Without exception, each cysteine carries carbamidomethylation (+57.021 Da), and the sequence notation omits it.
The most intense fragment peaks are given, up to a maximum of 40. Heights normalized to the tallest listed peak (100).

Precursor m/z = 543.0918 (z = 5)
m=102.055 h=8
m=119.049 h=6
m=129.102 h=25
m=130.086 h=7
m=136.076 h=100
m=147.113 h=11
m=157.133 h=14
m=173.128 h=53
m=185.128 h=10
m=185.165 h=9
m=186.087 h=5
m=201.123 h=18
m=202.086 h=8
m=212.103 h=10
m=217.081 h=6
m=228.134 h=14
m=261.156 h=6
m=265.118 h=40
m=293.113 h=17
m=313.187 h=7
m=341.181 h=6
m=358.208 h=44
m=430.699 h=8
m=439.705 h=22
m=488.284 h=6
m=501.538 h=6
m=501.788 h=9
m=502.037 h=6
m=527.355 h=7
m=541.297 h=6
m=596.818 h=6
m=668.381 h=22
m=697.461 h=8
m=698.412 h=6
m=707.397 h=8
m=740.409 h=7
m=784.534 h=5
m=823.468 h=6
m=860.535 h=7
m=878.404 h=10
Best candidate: YESLTDPSKLDSGKELHINLIPNK 90%
Chemical formula: C120H195N31O40
Mass error: +1.8 ppm
Explained intensity: 72%
Order not fixed by the main ion series: Y1-E2, S3-L4, T5-D6, P7-D11, S12-I18, N19-I21
Peaks accounted for: 147.11 = y1 | 261.16 = y2 | 358.21 = y3 | 698.41 = y6 | 488.28 = y13^3 | 668.38 = y18^3 | 740.41 = y20^3 | 293.11 = b2 | 129.10 = y1-H2O | 130.09 = y1-NH3 | 341.18 = y3-NH3 | 265.12 = a2 | 173.13 = int SL-CO | 201.12 = int SL | 212.10 = int PN | 217.08 = int ES | 228.13 = int IN | 313.19 = int PSK | 541.30 = int PSKLD | 102.06 = imm(E) | 136.08 = imm(Y)

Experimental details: organism=Homo sapiens. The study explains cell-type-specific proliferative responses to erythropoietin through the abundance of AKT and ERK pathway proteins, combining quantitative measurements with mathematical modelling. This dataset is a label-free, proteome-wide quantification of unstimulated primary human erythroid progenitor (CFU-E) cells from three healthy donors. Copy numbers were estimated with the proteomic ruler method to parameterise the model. Recorded for this sample: strain: primary erythroid progenitor (CFU-E) cells; material: whole cell lysate; clinical group: healthy donor; treatment: unstimulated, growth factor deprived; method: label-free LC-MS/MS, Q Exactive. Fragmentation by HCD.